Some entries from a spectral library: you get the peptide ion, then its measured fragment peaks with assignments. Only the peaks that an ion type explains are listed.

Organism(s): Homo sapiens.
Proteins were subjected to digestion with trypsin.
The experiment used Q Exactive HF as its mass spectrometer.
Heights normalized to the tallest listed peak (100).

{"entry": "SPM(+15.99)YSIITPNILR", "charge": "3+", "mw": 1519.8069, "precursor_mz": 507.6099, "peak_list": [[136.076,5.0,"imm Y"],[157.097,3.3,"a2"],[173.128,1.5,"int. SI-CO"],[175.119,11.9,"y1"],[185.092,1.4,"b2"],[201.123,4.5,"int. SI"],[212.103,8.8,"int. PN"],[215.139,4.2,"int. IT"],[245.095,11.0,"int. PM(+15.99)"],[288.203,5.4,"y2"],[298.180,2.0,"y5-NH3^2"],[306.694,20.9,"y5^2"],[311.107,3.9,"int. M(+15.99)Y"],[325.186,4.9,"int. PNI"],[332.126,3.4,"b3"],[357.220,1.2,"y6^2"],[401.288,8.7,"y3"],[408.157,9.7,"int. PM(+15.99)Y"],[467.198,1.8,"a4"],[477.179,3.4,"b4-H2O"],[495.191,12.8,"b4"],[498.303,5.0,"y4-NH3"],[515.329,20.8,"y4"],[564.207,10.0,"b5-H2O"],[582.223,9.7,"b5"],[608.274,1.4,"int. PM(+15.99)YSI"],[612.382,100.0,"y5"],[667.313,3.5,"a6"],[677.296,24.5,"b6-H2O"],[695.305,9.8,"b6"],[695.422,1.1,"y6-H2O"],[713.429,26.9,"y6"],[780.391,1.5,"a7"],[790.384,3.3,"b7-H2O"],[808.387,3.7,"b7"],[826.510,3.6,"y7"]]}
Confidence: very high

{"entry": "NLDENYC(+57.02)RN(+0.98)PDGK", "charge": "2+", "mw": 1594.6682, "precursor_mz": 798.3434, "peak_list": [[129.102,12.6,"y1-H2O"],[186.124,11.6,"y2-H2O"],[200.139,61.2,"a2"],[204.134,54.9,"y2"],[228.134,23.1,"b2"],[319.161,8.1,"y3"],[398.202,11.0,"y4-H2O"],[416.212,96.7,"y4"],[687.350,9.5,"y6"],[789.830,9.7,"precursor-NH3^2"],[847.365,8.2,"y7"],[1124.473,30.5,"y9"],[1163.437,11.6,"b9-NH3"],[1180.466,100.0,"b9"],[1253.516,9.8,"y10"],[1368.549,11.7,"y11"],[1369.551,13.6,"y11 iso1"],[1392.549,30.7,"b11"]]}
Confidence: very high